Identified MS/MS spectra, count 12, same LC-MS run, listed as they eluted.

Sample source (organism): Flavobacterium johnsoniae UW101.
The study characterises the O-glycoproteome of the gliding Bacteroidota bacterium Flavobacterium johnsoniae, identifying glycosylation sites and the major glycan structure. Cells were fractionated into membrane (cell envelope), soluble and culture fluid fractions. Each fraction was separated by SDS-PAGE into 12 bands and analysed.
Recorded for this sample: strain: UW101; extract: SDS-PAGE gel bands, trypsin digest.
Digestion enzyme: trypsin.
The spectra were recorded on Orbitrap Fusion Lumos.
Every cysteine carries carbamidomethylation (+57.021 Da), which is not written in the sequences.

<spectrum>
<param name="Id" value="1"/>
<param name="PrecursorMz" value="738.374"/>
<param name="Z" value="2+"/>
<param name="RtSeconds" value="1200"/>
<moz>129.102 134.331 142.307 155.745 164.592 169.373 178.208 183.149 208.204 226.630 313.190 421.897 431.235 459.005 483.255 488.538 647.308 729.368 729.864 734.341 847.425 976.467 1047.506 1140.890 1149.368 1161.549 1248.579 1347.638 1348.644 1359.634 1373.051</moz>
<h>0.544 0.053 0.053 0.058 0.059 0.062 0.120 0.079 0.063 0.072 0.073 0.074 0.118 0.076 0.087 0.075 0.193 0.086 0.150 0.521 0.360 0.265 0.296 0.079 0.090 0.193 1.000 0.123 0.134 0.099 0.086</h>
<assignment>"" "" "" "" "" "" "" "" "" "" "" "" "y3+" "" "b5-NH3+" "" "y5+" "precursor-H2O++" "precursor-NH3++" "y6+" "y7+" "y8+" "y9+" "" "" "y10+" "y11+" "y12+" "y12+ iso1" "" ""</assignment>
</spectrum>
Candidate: KVSNAEISSEQQR
Confidence in the match: very strong, 99%

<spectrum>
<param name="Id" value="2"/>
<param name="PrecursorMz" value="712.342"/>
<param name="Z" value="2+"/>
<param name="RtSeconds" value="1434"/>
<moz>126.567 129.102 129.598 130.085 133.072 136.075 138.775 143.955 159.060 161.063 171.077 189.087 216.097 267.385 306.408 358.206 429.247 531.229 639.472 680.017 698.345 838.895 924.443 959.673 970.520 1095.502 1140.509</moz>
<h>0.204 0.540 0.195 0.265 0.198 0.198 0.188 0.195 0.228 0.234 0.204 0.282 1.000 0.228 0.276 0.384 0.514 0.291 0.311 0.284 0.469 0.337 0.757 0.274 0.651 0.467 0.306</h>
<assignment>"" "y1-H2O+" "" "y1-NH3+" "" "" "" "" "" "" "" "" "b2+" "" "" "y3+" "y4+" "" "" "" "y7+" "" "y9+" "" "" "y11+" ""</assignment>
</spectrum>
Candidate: SQIGNPEGPDAPNK
Confidence in the match: strong, 90%

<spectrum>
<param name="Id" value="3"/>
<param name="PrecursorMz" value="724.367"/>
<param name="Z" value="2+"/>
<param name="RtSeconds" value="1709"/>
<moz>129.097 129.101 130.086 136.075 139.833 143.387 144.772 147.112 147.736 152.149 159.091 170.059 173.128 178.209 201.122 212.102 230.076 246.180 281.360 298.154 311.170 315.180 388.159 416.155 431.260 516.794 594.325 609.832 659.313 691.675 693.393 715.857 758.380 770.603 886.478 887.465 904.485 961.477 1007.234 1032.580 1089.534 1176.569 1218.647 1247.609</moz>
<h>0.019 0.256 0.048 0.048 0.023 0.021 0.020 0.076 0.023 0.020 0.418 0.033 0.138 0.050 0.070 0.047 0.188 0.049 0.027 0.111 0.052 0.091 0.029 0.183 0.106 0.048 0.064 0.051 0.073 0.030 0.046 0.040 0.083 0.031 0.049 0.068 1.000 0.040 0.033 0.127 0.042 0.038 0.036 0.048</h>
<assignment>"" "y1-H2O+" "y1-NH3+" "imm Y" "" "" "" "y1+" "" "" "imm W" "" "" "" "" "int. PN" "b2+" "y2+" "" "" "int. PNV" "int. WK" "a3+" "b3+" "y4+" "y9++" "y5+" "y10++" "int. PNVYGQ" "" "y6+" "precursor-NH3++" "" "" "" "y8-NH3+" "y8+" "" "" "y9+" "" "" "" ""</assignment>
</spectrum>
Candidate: NDWKPNVYGQVK
Confidence in the match: very strong, 99%
Apparently also in the isolation window: TVASGASEQDIIEK (2+, m/z 724.37): 201.122 = b2+, 961.477 = y8+, 1089.534 = y10+, 1176.569 = y11+, 1247.609 = y12+

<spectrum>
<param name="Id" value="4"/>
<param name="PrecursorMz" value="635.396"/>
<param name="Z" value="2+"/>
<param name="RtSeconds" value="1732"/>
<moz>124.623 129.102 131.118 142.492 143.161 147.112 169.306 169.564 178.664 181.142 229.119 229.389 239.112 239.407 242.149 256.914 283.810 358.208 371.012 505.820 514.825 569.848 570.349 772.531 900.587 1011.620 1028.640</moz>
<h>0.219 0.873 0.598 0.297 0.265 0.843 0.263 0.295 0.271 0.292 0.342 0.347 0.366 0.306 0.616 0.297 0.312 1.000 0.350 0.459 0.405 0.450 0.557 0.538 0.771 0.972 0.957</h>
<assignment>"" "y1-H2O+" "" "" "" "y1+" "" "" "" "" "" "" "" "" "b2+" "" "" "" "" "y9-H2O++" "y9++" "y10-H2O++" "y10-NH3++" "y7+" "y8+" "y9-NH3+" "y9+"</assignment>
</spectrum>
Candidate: IQQQALLSLKK
Confidence in the match: strong, 90%

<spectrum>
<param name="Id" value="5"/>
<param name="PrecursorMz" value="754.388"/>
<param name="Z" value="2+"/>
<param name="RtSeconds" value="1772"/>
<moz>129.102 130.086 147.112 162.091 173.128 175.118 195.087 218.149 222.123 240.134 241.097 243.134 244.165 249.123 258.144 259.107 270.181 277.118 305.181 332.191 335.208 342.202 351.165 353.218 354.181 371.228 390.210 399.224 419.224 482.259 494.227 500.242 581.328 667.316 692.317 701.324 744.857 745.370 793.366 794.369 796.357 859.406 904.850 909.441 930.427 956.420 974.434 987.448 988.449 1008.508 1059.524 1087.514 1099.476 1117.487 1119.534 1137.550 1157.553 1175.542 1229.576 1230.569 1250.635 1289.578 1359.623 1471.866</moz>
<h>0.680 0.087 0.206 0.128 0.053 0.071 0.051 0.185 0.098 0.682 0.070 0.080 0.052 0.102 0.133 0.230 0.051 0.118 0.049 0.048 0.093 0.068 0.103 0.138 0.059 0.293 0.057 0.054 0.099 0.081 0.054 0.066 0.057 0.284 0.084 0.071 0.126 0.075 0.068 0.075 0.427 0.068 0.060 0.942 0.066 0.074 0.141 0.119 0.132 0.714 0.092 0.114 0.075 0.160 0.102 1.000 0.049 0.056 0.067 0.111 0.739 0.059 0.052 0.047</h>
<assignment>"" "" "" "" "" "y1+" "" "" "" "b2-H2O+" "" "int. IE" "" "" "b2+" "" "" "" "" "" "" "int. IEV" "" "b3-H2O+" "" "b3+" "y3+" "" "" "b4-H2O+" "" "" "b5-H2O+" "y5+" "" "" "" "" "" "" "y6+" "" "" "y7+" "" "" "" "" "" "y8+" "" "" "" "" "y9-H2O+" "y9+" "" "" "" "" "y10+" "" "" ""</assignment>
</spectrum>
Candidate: EKIEVLENYQSR
Confidence in the match: very strong, 99%
Apparently also in the isolation window: RLDDNSWSISNAK (2+, m/z 753.37): 147.112 = y1+, 218.149 = y2+, 332.191 = y3+, 419.224 = y4+, 500.242 = b4+, 701.324 = b6+, 974.434 = b8+, 1087.514 = b9+, 1359.623 = b12+

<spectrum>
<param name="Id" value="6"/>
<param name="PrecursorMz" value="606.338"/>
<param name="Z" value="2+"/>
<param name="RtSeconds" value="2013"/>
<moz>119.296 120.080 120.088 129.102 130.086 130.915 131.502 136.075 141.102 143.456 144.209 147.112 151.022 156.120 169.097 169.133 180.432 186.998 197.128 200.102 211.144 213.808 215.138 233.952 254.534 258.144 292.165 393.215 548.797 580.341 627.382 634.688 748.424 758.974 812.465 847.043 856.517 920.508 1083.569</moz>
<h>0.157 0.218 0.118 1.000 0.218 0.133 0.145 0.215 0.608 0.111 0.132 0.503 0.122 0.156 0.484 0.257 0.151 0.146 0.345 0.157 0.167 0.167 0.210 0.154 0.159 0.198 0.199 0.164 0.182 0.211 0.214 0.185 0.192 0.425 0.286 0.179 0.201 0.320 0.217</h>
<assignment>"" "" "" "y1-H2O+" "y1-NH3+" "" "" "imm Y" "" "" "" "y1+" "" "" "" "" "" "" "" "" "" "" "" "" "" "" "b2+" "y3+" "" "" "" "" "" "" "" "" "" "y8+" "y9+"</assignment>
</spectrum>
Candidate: KYDLSVIM[+15.9949]VK
Confidence in the match: strong, 90%

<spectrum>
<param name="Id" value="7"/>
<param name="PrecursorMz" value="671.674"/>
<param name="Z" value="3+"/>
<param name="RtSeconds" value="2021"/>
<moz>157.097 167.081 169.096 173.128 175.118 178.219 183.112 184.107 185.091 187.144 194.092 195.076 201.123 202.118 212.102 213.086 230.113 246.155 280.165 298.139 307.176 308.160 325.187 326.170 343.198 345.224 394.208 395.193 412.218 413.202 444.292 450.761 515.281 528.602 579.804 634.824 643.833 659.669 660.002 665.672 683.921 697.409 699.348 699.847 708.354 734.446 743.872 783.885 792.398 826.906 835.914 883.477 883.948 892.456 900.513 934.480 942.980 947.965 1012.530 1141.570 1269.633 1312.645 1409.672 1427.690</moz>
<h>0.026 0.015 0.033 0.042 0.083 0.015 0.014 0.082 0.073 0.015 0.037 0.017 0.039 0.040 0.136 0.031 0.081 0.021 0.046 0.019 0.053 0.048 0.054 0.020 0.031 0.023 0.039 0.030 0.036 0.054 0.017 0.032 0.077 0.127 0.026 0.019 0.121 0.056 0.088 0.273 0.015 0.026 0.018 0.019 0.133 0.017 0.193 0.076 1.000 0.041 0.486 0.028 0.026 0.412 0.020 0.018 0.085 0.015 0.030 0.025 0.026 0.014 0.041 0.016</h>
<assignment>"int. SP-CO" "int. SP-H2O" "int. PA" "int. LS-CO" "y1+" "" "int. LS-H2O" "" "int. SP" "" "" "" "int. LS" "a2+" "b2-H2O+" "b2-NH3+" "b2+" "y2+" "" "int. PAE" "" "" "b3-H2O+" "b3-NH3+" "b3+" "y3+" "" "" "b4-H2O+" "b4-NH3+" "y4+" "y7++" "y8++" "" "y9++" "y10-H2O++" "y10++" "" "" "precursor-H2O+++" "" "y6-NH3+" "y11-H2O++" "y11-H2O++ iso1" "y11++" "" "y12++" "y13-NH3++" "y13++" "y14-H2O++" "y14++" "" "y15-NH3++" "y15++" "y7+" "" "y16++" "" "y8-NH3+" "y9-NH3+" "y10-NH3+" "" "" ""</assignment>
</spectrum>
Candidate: QTLSPAEQEEWNRVVAR
Confidence in the match: very strong, 99%

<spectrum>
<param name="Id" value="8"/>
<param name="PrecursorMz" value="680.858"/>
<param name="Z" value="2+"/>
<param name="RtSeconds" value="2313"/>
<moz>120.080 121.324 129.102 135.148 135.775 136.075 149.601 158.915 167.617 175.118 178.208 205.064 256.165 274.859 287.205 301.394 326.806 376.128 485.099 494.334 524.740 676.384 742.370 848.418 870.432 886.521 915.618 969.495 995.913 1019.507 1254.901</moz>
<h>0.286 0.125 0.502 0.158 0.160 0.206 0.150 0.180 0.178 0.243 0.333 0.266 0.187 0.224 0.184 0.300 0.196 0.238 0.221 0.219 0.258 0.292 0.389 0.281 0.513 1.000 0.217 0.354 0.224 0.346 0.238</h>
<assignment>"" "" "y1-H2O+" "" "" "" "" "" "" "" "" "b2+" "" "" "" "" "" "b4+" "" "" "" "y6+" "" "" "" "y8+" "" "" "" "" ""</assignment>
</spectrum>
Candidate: M[+15.9949]GNGVPILDTVTK
Confidence in the match: strong, 90%

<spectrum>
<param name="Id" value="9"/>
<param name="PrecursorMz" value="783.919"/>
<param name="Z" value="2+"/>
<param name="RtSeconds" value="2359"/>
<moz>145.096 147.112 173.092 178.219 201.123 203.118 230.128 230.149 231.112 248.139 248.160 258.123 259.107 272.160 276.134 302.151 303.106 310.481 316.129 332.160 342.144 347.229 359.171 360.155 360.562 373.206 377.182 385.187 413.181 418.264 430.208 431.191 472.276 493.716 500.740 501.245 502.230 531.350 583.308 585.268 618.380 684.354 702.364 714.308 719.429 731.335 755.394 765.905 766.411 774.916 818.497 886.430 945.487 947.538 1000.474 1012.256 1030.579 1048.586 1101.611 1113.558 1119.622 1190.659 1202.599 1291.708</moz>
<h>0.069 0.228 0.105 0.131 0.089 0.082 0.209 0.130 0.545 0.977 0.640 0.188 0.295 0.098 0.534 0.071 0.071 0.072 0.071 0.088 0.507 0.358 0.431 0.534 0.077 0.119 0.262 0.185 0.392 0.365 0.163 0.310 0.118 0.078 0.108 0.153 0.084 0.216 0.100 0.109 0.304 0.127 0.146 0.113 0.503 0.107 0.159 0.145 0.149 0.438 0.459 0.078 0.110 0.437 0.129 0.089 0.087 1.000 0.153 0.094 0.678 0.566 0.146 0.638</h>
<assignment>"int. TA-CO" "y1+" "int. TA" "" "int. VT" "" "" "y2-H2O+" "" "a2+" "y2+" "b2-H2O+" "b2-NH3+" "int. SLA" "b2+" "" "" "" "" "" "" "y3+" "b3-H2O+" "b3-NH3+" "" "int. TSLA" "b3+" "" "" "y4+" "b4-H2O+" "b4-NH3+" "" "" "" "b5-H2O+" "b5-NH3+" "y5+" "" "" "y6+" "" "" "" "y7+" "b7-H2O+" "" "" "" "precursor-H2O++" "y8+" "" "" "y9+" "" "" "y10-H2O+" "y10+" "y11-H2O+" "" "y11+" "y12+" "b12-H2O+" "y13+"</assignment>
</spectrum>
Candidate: QFTAATEVTSLAVTK
Confidence in the match: very strong, 99%

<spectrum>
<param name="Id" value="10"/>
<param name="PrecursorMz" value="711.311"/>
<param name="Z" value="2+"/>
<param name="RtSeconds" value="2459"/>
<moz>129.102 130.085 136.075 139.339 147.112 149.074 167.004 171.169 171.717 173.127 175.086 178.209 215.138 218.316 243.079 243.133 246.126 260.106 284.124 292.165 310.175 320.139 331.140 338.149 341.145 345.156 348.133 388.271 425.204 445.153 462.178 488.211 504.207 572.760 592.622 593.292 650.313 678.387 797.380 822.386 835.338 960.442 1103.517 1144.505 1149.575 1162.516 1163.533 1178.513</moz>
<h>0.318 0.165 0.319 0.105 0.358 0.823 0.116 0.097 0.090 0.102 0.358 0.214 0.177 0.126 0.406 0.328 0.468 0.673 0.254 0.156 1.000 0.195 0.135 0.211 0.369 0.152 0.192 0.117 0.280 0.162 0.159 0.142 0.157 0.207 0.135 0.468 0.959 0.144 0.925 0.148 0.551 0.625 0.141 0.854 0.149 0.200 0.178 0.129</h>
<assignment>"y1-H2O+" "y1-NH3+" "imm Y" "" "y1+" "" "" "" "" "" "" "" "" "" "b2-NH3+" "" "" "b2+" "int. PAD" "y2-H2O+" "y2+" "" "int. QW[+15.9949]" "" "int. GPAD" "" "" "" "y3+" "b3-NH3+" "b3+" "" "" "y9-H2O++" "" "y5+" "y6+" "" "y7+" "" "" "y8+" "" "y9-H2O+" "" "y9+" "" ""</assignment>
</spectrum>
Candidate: MQW[+15.9949]YFGPADYK
Confidence in the match: very strong, 98%

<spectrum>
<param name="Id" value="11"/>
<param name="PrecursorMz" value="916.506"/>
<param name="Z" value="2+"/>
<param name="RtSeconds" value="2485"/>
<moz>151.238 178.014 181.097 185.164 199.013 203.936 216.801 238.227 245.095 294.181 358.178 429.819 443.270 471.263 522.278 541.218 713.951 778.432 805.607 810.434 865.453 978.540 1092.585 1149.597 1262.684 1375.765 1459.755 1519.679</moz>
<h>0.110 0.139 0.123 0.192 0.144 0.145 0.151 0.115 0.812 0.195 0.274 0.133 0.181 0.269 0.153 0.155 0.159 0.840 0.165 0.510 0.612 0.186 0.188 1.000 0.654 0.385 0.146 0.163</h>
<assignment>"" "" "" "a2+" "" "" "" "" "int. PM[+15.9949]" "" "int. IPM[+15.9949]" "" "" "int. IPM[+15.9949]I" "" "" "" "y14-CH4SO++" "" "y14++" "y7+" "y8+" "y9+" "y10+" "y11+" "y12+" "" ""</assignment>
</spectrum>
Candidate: VIPM[+15.9949]ILGNIGLNDKYR
Confidence in the match: strong, 90%

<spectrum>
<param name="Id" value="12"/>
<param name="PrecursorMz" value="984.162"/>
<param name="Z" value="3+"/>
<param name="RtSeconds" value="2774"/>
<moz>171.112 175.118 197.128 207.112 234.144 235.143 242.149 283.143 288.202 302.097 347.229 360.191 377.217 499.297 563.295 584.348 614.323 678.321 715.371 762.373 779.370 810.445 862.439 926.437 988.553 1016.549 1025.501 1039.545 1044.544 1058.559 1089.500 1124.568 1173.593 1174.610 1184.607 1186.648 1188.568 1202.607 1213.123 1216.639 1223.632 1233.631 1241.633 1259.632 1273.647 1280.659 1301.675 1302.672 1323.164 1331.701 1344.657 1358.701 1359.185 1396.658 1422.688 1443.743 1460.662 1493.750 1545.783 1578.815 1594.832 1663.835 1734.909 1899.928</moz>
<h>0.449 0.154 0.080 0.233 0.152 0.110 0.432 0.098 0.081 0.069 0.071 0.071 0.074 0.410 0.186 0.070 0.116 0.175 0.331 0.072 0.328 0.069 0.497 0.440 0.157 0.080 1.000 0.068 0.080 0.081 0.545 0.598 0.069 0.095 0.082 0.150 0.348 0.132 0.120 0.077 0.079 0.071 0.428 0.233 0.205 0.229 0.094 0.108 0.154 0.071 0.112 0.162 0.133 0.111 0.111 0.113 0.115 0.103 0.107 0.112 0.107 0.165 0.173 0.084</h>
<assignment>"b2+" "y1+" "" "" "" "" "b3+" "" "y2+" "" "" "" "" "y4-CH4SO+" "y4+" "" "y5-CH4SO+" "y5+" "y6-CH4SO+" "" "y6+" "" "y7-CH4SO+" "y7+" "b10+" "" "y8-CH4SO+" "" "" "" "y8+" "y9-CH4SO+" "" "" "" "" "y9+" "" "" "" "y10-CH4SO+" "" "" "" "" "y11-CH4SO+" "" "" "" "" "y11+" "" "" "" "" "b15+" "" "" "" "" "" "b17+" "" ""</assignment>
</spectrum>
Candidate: GLAYGGSLIRPEATGYGVVYFTDQM[+15.9949]LR
Confidence in the match: very strong, 99%